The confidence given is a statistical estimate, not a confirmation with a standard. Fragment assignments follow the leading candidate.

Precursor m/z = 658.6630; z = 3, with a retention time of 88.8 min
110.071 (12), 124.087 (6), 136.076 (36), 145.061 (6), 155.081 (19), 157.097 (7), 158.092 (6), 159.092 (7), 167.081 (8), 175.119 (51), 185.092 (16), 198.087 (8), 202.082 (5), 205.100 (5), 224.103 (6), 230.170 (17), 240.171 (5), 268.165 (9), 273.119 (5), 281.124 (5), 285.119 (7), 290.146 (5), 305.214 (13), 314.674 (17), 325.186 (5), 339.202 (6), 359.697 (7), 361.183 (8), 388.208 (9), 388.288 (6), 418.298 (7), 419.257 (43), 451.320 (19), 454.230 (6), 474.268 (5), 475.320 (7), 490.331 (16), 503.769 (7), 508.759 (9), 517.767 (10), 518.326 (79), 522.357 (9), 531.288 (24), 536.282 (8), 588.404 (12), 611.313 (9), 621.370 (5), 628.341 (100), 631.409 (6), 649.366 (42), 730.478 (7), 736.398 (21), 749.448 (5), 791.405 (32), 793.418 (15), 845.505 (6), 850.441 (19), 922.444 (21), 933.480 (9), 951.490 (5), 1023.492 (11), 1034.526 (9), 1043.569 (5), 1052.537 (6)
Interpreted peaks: {"immonium Y": 136.08, "internal-SG": 145.06, "internal-PG": 155.08, "y1-NH3": 158.09, "y1": 175.12, "internal-SGG": 202.08, "internal-PGI": 268.17, "y2-NH3": 273.12, "y2": 290.15, "intact tag": 305.21, "y6++": 314.67, "internal-PGIA": 339.20, "y3": 361.18, "b1": 419.26, "internal-PGIAD": 454.23, "y4": 474.27, "a2": 490.33, "b2": 518.33, "y5": 531.29, "y6-NH3": 611.31, "a3": 621.37, "y6": 628.34, "b3": 649.37, "b4": 736.40, "y7": 791.41, "b5": 793.42, "b6": 850.44, "y8": 922.44, "b7-H2O": 933.48, "b7": 951.49, "y9": 1023.49, "b8-H2O": 1034.53, "b8": 1052.54}
Putative IDs:
#1 (tmtpro)-NVMSGGTTMYPGIADR, 99%
Calculated monoisotopic mass: 1972.9671 Da; Error: +0.0 ppm; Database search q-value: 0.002; Protein: Actin, alpha skeletal muscle (ACTA1, P68133); Location: 299-314; Protein's organism: Homo sapiens; Measured neutral mass: 1972.967 Da; Cleavage: one end was not made by the enzyme; Order taken from the database: none

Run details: The sample was sourced from Homo sapiens. The sample was digested using trypsin. Instrument = Orbitrap Exploris 480; fragmentation = HCD.